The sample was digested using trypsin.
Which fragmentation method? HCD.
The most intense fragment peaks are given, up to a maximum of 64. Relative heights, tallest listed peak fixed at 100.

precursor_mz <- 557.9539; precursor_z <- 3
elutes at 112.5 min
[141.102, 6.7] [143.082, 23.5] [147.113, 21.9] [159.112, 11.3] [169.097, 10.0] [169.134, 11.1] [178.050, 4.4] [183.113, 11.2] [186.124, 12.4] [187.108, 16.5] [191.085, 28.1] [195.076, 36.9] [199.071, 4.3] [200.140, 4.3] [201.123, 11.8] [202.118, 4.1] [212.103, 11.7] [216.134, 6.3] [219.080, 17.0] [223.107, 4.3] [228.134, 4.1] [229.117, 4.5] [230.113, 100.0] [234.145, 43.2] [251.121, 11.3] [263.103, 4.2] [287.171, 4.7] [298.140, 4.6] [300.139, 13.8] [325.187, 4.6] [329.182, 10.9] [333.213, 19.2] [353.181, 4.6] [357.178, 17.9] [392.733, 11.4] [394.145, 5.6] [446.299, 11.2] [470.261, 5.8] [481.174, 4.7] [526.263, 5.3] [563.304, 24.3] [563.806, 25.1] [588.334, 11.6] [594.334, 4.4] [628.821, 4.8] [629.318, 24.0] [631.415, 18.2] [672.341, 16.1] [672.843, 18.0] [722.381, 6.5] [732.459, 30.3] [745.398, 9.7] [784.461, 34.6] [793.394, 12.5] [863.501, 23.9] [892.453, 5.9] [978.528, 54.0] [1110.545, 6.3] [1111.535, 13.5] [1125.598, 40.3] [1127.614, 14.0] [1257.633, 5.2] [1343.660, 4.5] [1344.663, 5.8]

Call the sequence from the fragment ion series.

Precursor neutral mass is 1670.840 Da (m/z 557.9539, charge state 3+).

y series from the C-terminal end, starting value H2O + H+ (19.018):
y1 147.113: +128.095 = K
y2 234.145: +87.032 = S
y3 333.213: +99.068 = V
y4 446.299: +113.086 = L/I
y5 631.415: +185.116 = K(+57.02)
y6 732.459: +101.044 = T
y7 863.501: +131.042 = M
y8 978.528: +115.027 = D
y9 1125.598: +147.070 = F
y11 1343.660: +218.062 = a gap that fits A + M(+15.99), or M + S (order open)
MH+ minus the last y ion: 328.19 = an unassigned stretch

Reading the b ions from the N-terminus, with a proton (1.007) as the start:
b2 230.113: +229.106 = a gap that fits Q + T (order open)
b3 329.182: +99.069 = V

These singly charged ions give only part of the sequence: [229.106]V[218.062]FDMTK[Carbamidomethyl]LVSK. Each L may be isoleucine.

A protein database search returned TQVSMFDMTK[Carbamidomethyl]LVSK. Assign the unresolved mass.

229.106: TQ, 229.106 by calculation
218.062: SM, 218.073 by calculation
Whole peptide: calculated 1670.837 Da, measured 1670.840.

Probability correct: 0.90
Explained peaks:
- 230.113: b2
- 978.528: y8
- 234.145: y2
- 1125.598: y9
- 732.459: y6
- 191.085: int. SM-CO
- 563.806: y9^2 iso1
- 563.304: y9^2
- 863.501: y7
- 147.113: y1
- 333.213: y3
- 631.415: y5
- 672.843: y11^2 iso1
- 219.080: int. SM
- 187.108: int. VS
- 672.341: y11^2
- 212.103: b2-H2O
- 159.112: int. VS-CO
- 446.299: y4
- 329.182: b3
- 169.097: int. VS-H2O
- 216.134: y2-H2O
- 1344.663: y11 iso1
- 394.145: int. MFD
- 628.821: y10^2
- 287.171: int. TK[Carbamidomethyl]
- 481.174: int. SMFD
- 1343.660: y11
- 200.140: int. QV-CO
- 263.103: int. FD
- 228.134: int. QV
- 202.118: a2